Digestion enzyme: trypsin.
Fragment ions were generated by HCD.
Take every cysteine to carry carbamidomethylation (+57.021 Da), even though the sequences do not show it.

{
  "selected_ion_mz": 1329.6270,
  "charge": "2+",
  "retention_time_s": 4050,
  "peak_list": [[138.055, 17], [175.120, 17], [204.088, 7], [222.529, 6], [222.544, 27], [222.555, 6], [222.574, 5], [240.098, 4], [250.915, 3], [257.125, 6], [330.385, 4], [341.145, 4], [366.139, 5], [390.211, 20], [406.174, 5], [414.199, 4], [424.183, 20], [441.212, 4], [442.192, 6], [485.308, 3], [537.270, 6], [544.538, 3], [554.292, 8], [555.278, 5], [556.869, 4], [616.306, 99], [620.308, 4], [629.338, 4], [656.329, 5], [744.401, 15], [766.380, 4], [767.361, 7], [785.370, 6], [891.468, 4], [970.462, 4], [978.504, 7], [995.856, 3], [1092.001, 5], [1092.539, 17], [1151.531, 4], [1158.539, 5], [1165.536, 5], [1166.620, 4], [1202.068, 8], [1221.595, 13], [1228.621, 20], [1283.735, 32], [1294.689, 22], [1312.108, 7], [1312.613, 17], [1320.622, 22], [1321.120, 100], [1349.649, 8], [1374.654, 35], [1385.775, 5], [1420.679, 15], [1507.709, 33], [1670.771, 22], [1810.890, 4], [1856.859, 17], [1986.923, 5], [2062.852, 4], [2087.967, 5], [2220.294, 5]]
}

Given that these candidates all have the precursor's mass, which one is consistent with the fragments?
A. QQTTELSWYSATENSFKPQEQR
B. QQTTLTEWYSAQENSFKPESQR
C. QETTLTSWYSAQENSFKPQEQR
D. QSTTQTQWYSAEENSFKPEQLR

B, QQTTLTEWYSAQENSFKPESQR. Matched b and y ions: 2 for A, 15 for B, 1 for C and 1 for D.

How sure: 99%
Peak identities: 175.120 y1, 390.211 y3, 616.306 y5, 744.401 y6, 891.468 y7, 978.504 y8, 1092.539 y9, 1221.595 y10, 1349.649 y11, 1420.679 y12, 1507.709 y13, 1670.771 y14, 1856.859 y15, 257.125 b2, 1151.531 b9, 1092.001 y18-NH3²⁺, 240.098 b2-NH3, 341.145 b3-NH3, 441.212 b4-H2O, 442.192 b4-NH3, 554.292 b5-H2O, 555.278 b5-NH3, 656.329 b6-NH3, 785.370 b7-NH3, 970.462 b8-H2O, 1320.622 p-H2O²⁺, 1321.120 p-NH3²⁺